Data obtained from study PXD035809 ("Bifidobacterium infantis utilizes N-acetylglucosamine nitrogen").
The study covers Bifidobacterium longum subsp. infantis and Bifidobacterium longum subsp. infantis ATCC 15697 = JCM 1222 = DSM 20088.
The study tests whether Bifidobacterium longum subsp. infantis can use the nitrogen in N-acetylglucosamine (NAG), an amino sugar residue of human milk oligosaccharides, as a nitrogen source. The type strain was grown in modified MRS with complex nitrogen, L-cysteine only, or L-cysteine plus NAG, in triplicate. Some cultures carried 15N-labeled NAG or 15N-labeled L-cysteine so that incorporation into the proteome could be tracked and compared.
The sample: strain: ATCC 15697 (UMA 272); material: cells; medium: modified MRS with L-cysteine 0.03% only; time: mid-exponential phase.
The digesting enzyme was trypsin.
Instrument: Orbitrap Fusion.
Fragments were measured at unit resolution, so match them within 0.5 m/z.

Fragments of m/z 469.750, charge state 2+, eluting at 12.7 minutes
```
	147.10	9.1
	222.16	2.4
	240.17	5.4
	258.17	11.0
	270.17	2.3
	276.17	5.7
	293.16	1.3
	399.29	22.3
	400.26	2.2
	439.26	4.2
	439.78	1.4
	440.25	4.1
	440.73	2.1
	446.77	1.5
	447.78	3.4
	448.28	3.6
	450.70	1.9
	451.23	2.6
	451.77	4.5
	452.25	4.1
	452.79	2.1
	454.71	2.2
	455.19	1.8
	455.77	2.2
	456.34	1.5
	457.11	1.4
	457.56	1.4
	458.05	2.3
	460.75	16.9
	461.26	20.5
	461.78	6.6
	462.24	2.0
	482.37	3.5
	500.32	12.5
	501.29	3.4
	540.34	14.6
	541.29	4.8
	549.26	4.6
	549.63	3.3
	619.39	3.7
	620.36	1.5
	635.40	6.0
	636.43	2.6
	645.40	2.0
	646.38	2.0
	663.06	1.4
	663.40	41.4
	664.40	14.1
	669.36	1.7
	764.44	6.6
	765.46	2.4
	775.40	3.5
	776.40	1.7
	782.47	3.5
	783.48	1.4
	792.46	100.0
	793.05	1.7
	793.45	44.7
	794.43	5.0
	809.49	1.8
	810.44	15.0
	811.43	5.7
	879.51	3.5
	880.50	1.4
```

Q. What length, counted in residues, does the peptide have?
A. The peptide has 7 residues.

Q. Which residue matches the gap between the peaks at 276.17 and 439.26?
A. Spacing 163.09 -> tyrosine (Y), residue mass 163.06.

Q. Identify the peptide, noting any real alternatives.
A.
- RLETYEK (0.99)

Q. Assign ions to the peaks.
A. 147.10: y1 | 258.17: y2-H2O | 270.17: b2 | 276.17: y2 | 399.29: b3 | 400.26: b3 isotope | 439.26: y3 | 460.75: prec-H2O(2+) | 482.37: b4-H2O | 500.32: b4 | 501.29: b4 isotope | 540.34: y4 | 541.29: y4 isotope | 635.40: a5 | 645.40: b5-H2O | 663.40: b5 | 664.40: b5 isotope | 775.40: b6-NH3 | 776.40: b6-NH3 isotope | 782.47: y6 | 783.48: y6 isotope | 792.46: b6